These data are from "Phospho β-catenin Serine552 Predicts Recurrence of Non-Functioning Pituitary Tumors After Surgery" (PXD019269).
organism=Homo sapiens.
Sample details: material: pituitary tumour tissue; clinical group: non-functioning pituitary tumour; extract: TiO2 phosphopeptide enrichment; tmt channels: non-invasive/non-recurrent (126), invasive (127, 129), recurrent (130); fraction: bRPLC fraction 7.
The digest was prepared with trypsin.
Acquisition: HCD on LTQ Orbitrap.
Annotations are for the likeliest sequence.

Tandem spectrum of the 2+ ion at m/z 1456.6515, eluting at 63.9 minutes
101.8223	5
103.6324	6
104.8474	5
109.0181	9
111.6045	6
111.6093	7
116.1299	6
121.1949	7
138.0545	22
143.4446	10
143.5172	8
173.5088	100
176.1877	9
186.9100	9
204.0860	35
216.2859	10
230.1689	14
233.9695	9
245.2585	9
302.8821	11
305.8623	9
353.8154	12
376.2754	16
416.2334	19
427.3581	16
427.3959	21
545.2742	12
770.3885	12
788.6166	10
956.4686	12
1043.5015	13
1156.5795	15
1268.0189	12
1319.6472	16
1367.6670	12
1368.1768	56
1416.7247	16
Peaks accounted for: 230.17 = whole tag, 376.28 = y1, 416.23 = b2, 545.27 = b3, 770.39 = b5, 956.47 = b6, 1043.50 = b7, 1156.58 = b8, 1319.65 = b9
Proposed peptide: [TMT6plex]-ADEPQWSLYPS[Phospho]DSQVS[Phospho]EEVK[TMT6plex], probability 45%; alternatively [TMT6plex]-ADEPQWSLYPSDS[Phospho]QVS[Phospho]EEVK[TMT6plex], probability 30%; alternatively [TMT6plex]-ADEPQWSLYPS[Phospho]DS[Phospho]QVSEEVK[TMT6plex], probability 15%
Localization is not certain.
Protein match: Secretogranin-1 (CHGB, P05060)